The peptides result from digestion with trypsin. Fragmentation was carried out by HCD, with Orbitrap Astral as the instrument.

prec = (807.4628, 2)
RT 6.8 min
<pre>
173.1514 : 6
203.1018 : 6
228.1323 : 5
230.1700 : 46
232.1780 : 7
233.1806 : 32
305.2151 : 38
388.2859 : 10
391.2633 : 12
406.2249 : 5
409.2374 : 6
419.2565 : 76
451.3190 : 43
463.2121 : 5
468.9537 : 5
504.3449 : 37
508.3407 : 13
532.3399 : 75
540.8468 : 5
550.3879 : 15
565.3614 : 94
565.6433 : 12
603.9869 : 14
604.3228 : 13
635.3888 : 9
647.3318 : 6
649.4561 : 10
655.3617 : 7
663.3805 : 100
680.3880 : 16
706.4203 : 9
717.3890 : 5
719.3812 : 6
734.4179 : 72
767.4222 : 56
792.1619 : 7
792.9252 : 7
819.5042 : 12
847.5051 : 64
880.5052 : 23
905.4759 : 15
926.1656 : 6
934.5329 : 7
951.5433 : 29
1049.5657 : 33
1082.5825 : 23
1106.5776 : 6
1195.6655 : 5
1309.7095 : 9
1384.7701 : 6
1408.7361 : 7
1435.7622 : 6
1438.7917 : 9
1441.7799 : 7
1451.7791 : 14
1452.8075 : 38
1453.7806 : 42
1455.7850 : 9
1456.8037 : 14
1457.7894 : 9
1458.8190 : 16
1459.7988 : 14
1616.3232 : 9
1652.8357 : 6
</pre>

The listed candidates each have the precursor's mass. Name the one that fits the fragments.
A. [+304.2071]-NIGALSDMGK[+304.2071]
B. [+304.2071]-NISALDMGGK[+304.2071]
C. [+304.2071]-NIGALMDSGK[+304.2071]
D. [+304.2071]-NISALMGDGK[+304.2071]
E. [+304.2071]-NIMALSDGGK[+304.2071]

It's E: [+304.2071]-NIMALSDGGK[+304.2071].

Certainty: confident
Annotated peaks:
305.2151	whole tag
391.2633	a1+
419.2565	b1+
451.3190	y1+
504.3449	a2+
508.3407	y2+
532.3399	b2+
565.3614	y3+
635.3888	a3+
663.3805	b3+
680.3880	y4+
706.4203	a4+
717.3890	b4-NH3+
734.4179	b4+
767.4222	y5+
819.5042	a5+
847.5051	b5+
880.5052	y6+
934.5329	b6+
951.5433	y7+
1049.5657	b7+
1082.5825	y8+
1106.5776	b8+
1195.6655	y9+